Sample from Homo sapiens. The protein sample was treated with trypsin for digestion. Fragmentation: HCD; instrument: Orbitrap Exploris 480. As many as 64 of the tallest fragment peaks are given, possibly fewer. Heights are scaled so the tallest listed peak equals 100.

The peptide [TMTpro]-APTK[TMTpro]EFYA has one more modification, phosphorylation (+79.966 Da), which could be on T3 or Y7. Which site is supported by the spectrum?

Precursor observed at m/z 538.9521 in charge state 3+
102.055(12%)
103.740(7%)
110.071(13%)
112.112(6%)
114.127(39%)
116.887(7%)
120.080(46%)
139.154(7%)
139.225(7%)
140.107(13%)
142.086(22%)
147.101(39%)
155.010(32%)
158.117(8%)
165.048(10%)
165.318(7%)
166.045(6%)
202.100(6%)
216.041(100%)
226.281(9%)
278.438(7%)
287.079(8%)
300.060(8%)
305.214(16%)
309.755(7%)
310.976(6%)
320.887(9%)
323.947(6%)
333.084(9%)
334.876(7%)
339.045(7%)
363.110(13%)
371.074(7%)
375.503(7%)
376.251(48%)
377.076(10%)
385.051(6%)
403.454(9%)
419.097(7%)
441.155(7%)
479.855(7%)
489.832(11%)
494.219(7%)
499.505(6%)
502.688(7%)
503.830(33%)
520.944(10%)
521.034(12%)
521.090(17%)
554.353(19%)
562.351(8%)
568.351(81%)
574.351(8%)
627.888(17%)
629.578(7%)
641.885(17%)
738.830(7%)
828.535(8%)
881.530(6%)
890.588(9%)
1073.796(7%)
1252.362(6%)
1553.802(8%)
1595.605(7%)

b4++ at 503.830, b5++ at 568.351 and b6++ at 641.885 can be explained by Y7 but not by T3. The modified residue is Y7: [TMTpro]-APTK[TMTpro]EFY[Phospho]A.

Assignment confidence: 99%
Annotation:
216.041,immonium Y(ph)
568.351,b5++
376.251,b1
120.080,immonium F
503.830,b4++
641.885,b6++
305.214,cleaved tag
102.055,immonium E
333.084,y2
574.351,b3